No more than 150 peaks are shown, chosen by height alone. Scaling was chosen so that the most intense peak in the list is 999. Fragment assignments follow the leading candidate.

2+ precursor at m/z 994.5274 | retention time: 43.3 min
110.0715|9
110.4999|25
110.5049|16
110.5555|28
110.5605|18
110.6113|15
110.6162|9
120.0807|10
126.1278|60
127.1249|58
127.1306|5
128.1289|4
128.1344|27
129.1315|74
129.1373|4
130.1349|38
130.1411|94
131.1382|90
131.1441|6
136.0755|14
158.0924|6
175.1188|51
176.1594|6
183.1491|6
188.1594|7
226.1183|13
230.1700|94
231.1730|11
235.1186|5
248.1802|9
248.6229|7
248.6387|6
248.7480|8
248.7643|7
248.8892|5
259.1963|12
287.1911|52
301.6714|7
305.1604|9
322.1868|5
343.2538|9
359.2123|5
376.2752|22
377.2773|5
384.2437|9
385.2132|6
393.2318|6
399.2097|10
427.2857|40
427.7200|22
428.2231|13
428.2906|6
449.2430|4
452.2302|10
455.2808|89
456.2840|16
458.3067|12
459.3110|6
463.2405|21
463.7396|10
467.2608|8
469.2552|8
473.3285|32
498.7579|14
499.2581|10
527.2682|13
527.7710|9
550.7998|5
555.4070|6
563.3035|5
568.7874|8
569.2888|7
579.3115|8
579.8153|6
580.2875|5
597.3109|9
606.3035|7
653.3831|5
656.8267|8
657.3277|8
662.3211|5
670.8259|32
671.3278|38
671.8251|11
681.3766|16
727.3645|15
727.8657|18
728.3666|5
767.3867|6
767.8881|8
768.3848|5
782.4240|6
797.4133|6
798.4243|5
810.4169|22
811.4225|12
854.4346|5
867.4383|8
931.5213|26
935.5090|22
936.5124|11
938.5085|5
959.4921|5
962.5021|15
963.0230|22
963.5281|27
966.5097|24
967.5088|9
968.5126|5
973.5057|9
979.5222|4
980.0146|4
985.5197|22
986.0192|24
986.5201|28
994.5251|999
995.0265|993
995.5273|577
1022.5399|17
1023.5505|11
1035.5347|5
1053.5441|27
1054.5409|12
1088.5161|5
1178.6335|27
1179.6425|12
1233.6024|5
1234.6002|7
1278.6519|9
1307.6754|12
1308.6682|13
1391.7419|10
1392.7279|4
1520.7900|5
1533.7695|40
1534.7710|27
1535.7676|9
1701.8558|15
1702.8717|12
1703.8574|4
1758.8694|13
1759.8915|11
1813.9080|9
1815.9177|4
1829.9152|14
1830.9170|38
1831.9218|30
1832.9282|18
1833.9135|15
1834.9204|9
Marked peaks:
  120.08 imm F
  126.13 tag reporter
  127.12 tag reporter
  127.13 tag reporter
  128.13 tag reporter
  128.13 tag reporter
  129.13 tag reporter
  129.14 tag reporter
  130.13 tag reporter
  130.14 tag reporter
  131.14 tag reporter
  131.14 tag reporter
  158.09 y1-NH3
  175.12 y1
  226.12 int PQ
  230.17 whole tag
  231.17 whole tag isotope
  259.20 a1
  287.19 b1
  305.16 y2-NH3
  322.19 y2
  384.24 b2
  427.29 a3
  428.29 a3 isotope
  452.23 y3-NH3
  455.28 b3
  456.28 b3 isotope
  467.26 int PQIQ
  469.26 y3
  580.29 y4-NH3
  597.31 y4
  653.38 a5
  681.38 b5
  767.39 y13++
  767.89 y13++ isotope
  768.38 y13++ 2nd isotope
  782.42 a6
  810.42 b6
  811.42 b6 isotope
  867.44 b7
  935.51 y7
  936.51 y7 isotope
  938.51 a8
  966.51 b8
  967.51 b8 isotope
  968.51 b8 2nd isotope
  985.52 precursor-H2O++
  986.02 precursor-H2O++ isotope
  986.52 precursor-H2O++ 2nd isotope
  994.53 precursor++
  995.03 precursor++ isotope
  995.53 precursor++ 2nd isotope
  1022.54 y8
  1023.55 y8 isotope
  1035.53 b9-H2O
  1053.54 b9
  1054.54 b9 isotope
  1178.63 y10
  1179.64 y10 isotope
  1278.65 b11
  1307.68 y11
  1308.67 y11 isotope
  1391.74 b12
  1533.77 y13
  1534.77 y13 isotope
  1535.77 y13 2nd isotope
  1701.86 y15
  1702.87 y15 isotope
What it could be:
1. [TMT6plex]-GPAPEEGVSPQIQFFR (confident)
PTMs: a TMT 6/10/11-plex tag on the N-terminus
Formula: C88[13C]4H139N22[15N]O26
Precursor error: +1.8 ppm
Precursor neutral mass: 1987.040 Da
Order taken from the database: P4-E5, P10-Q11

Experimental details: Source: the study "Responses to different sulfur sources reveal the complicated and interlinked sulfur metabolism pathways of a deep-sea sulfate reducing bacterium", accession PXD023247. The sample was sourced from Oceanidesulfovibrio marinus. Conditions of this sample: run type: fraction series; strain: CS1; material: cells. Digestion of the proteins employed trypsin. Spectra were acquired by HCD fragmentation; the instrument was Q Exactive Plus.